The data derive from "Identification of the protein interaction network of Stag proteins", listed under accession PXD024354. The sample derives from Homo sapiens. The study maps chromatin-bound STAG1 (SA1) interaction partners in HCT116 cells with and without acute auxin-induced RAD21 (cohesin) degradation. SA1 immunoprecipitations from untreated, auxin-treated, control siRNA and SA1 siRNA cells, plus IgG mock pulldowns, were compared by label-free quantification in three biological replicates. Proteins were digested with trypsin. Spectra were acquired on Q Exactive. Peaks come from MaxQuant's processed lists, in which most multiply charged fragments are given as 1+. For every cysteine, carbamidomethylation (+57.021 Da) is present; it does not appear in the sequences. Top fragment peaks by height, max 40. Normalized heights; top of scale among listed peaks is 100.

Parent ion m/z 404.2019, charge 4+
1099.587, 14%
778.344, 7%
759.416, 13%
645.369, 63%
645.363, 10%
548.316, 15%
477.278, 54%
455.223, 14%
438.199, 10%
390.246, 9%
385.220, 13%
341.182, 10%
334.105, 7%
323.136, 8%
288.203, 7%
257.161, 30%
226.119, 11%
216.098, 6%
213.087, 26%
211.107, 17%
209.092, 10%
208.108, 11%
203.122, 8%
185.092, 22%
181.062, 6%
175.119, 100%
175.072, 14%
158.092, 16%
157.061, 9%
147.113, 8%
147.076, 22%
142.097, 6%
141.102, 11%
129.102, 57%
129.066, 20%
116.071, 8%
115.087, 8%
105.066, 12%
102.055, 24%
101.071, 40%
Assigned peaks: y1 +R = 175.119, y3 +SK = 390.246, y4 +S = 477.278, y5 +A = 548.316, y6 +P = 645.369, y7 +N = 759.416, y10 +PDK = 1099.587, b2 +SS = 175.072, y1-NH3 = 158.092, b2-H2O = 157.061, a2 = 147.076, internal PD-CO = 185.092, internal PD = 213.087, internal SQ = 216.098, internal QP = 226.119, internal PDK = 341.182, internal QPDP = 438.199, internal PDKN = 455.223, immonium Q = 101.071
Proposed peptide: SSQPDPDKNPASSKR, probability 0.99
Modifications: none | Calculated monoisotopic mass: 1612.7805 Da | Matched intensity: 62% | Cleavages seen: 8 of 14 | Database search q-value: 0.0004 | Protein: Proliferation marker protein Ki-67 (MKI67, P46013) | Organism: Homo sapiens | Observed mass: 1612.778 Da | Residues the ladder does not order: Q3-D5, P6-K8, S13-K14